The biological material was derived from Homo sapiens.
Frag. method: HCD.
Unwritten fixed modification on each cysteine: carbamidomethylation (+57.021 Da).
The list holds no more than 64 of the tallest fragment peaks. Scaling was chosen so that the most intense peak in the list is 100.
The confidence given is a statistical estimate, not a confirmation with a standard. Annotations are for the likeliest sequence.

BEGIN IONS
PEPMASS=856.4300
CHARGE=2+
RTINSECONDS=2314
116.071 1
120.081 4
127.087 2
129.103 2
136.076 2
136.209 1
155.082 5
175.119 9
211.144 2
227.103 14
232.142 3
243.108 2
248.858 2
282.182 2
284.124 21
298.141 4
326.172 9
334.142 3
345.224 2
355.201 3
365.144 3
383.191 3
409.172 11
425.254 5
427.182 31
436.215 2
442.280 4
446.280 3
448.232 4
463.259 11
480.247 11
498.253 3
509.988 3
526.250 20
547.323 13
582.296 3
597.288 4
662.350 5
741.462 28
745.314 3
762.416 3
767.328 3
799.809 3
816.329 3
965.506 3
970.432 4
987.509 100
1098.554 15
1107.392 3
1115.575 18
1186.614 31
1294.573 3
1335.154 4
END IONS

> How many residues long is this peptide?
Residue count: 16.

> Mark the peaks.
* 175.12 = y1+
* 232.14 = y2+
* 345.22 = y3+
* 446.28 = y4+
* 547.32 = y5+
* 662.35 = y6+
* 987.51 = y9+
* 1115.58 = y10+
* 1186.61 = y11+
* 298.14 = b3+
* 427.18 = b4+
* 526.25 = b5+
* 597.29 = b6+
* 1098.55 = y10-NH3+
* 409.17 = b4-H2O+
* 116.07 = a1+
* 127.09 = int. GP-CO
* 155.08 = int. GP
* 227.10 = int. PE
* 284.12 = int. GPE
* 326.17 = int. PEV
* 383.19 = int. GPEV

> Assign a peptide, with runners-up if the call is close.
[Acetyl]-TGPEVAQPEVDTTLGR, probability 99%

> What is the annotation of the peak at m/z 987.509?
It is y9+ at m/z 987.509: the last 9 residues (PEVDTTLGR), charge 1+.